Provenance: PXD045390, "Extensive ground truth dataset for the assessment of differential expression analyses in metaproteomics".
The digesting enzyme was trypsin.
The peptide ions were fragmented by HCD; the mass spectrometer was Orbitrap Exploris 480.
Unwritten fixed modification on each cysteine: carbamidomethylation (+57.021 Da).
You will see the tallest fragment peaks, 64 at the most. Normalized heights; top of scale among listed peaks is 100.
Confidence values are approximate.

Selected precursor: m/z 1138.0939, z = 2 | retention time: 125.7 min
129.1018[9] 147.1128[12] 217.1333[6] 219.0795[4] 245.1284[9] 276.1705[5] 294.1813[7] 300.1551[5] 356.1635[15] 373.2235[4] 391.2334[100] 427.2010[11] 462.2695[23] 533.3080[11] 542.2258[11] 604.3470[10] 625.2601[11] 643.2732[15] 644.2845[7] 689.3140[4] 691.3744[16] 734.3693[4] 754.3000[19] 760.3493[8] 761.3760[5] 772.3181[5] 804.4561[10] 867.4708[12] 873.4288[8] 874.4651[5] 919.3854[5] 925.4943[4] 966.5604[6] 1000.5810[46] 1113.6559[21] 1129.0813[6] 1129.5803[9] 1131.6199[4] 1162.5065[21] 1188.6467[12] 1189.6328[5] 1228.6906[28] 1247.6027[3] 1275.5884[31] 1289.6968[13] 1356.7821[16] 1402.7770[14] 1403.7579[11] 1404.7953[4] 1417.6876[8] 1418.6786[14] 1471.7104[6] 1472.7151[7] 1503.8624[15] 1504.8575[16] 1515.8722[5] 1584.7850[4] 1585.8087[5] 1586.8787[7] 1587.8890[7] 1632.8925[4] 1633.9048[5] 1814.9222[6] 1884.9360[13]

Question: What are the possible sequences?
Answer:
* (-17.03)-QMLADTEFKDLPVLSAAAPFK [0.99]

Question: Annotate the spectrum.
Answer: 129.10 is y1-H2O; 147.11 is y1; 217.13 is int. PF-CO; 245.13 is int. PF; 276.17 is y2-H2O; 294.18 is y2; 300.16 is int. LAD; 356.16 is b3; 373.22 is y3-H2O; 391.23 is y3; 427.20 is b4; 462.27 is y4; 533.31 is y5; 542.23 is b5; 604.35 is y6; 625.26 is b6-H2O; 643.27 is b6; 691.37 is y7; 754.30 is b7-H2O; 772.32 is b7; 804.46 is y8; 867.47 is y16++; 919.39 is b8; 1000.58 is y10; 1113.66 is y11; 1129.08 is parent-H2O++; 1129.58 is parent-NH3++; 1162.51 is b10; 1228.69 is y12; 1247.60 is a11; 1275.59 is b11; 1356.78 is y13; 1471.71 is b13; 1472.72 is b13 M+1; 1503.86 is y14; 1504.86 is y14 M+1; 1584.79 is b14; 1632.89 is y15; 1633.90 is y15 M+1; 1884.94 is b18

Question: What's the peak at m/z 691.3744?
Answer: The peak at m/z 691.3744 is assigned to y7, which represents the last 7 residues (SAAAPFK), charge 1+.

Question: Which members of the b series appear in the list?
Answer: b3, b4, b5, b6, b7, b8, b10, b11, b13, b14 and b18.

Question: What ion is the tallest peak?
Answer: You are looking at y3 at m/z 391.2334, which corresponds to the last 3 residues (PFK), charge 1+.